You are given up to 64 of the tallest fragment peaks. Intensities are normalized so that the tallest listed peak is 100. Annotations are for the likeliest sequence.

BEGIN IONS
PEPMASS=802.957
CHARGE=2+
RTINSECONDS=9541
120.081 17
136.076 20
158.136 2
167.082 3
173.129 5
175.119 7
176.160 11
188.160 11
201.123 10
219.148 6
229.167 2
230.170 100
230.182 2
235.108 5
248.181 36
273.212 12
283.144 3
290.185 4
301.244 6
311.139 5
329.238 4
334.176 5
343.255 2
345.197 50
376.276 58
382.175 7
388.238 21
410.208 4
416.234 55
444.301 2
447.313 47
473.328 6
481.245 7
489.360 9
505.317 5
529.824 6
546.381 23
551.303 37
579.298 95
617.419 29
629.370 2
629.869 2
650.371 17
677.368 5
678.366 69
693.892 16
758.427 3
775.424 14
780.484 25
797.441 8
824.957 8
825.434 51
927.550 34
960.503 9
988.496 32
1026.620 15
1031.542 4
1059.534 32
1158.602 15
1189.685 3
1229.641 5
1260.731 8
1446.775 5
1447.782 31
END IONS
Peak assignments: whole tag = 230.170, b3 = 579.298, b4 = 678.366, y1 = 376.276, b2 = 416.234, b5 = 825.434, b1 = 345.197, y2 = 447.313, a3 = 551.303, y6 = 927.550, b7 = 1059.534, b6 = 988.496, y4 = 617.419, y5 = 780.484, y3 = 546.381, a2 = 388.238, Imm-Y = 136.076, Imm-F = 120.081, a4 = 650.371, b8 = 1158.602, y7 = 1026.620, a6 = 960.503, a5 = 797.441, internal-FYA = 382.175, internal-AYVF = 481.245, b9 = 1229.641, internal-AY = 235.108, internal-AYV = 334.176, internal-FY = 311.139, internal-YVF = 410.208, a7 = 1031.542, y8 = 1189.685, internal-FY-CO = 283.144
Top candidate: (+229.16)-DAYVFYAVAK(+229.16) (99%)
Modifications: a TMT 6/10/11-plex tag on the N-terminus and a TMT 6/10/11-plex tag on K10
Chemical formula: C72[13C]8H119N13[15N]2O19
Calculated monoisotopic mass: 1603.9016 Da
Matched intensity: 78%
Bond coverage: 9 of 9
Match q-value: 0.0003
Protein match: Cadherin-17 (CDH17, Q12864)
Observed mass: 1603.899 Da
Residues the ladder does not order: none

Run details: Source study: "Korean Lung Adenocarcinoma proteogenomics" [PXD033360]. Material from Homo sapiens was analysed. Sample details: material: lung tissue; clinical group: never-smoker lung adenocarcinoma without EGFR or ALK alteration; extract: tryptic peptides, high-pH reversed-phase fraction, global proteome; fraction: 12. The sample was digested using trypsin. Mass spectrometer Q Exactive, fragmentation HCD.